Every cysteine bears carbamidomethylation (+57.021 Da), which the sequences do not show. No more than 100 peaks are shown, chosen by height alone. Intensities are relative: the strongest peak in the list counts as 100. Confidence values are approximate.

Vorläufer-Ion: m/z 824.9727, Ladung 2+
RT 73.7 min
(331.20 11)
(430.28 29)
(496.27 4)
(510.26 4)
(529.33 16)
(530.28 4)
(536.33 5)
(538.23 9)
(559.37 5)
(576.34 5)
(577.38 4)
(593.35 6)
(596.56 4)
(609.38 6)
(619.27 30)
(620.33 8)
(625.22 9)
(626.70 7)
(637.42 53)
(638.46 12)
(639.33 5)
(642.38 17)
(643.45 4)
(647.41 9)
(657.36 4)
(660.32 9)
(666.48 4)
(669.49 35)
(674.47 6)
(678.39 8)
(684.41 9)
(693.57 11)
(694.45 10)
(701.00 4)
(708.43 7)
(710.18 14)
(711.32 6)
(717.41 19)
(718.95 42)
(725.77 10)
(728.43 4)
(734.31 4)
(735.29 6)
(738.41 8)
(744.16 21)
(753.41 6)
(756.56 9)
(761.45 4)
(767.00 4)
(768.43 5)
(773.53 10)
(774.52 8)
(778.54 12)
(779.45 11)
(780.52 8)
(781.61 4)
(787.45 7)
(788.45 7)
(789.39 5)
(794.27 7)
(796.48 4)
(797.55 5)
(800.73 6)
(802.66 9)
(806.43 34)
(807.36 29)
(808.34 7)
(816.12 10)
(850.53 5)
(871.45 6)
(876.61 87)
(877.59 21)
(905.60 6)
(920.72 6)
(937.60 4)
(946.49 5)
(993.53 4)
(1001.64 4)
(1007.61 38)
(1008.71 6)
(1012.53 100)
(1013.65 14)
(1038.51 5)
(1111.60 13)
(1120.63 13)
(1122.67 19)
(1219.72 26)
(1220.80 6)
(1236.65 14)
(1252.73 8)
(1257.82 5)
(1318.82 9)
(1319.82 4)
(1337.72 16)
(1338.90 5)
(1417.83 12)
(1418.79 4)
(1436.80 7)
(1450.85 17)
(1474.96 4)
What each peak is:
y3 +VGR: 331.20
y4 +V: 430.28
y5 +V: 529.33
y8 +PHL: 876.61
y9 +M: 1007.61
y10 +D: 1122.67
y11 +N: 1236.65
y12 +T: 1337.72
y12++: 669.49
y13 +V: 1436.80
y13++: 718.95
y14++ +V: 768.43
b7: 773.53
b10 +PHL: 1120.63
b11 +V: 1219.72
b12 +V: 1318.82
b13 +V: 1417.83
b14 +G: 1474.96
b5-NH3: 510.26
b6 or y6: 642.38
p-H2O++: 816.12
y5 iso1: 530.28
y8 iso1: 877.59
y9 iso1: 1008.71
b11 iso1: 1220.80
b12 iso1: 1319.82
y12 iso1: 1338.90
Possible identities:
#1 LVVTNDMPHLVVVGR - 0.90
Formula: C73H125N21O20S | Monoisotopic mass: 1647.9130 Da | Mass error: +10.8 ppm | Intensity explained: 39% | Source protein: Uncharacterized protein (MXAN_4211, Q1D4N7) | Location: 171-185 | Measured neutral mass: 1647.931 Da | Stretches of unproven order: P8-L10

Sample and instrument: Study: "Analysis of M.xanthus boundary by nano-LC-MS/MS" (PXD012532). Sample organism: Myxococcus xanthus DK 1622. Proteomics of Myxococcus xanthus colony boundaries formed between wild-type DK1622 and the incompatible immunity mutant ΔMXAN_0049 on agar plates. Cells from the boundary zone are compared with cells from non-boundary interaction zones (DK1622 against DK1622 and ΔMXAN_0049 against ΔMXAN_0049), with three biological replicates each. Colony cells at interaction zone scraped from CTT agar, sonicated in PBS, reduced/alkylated, filter desalted, trypsin in-solution digest, ZipTip C18; nano-LC C18 (Reprosil) 120 min gradient, LTQ Orbitrap Velos Pro, DDA top10 CID. The sample: strain: DK1622; material: colony cells from interaction zone; medium: CTT agar (1.5%); pairing: wild type with wild type (non-boundary); genotype: wild type. Proteins were cut into peptides with trypsin. Fragmentation by CID; spectra measured on LTQ Orbitrap Velos. Fragment masses are of low resolution, good to about 0.5 m/z.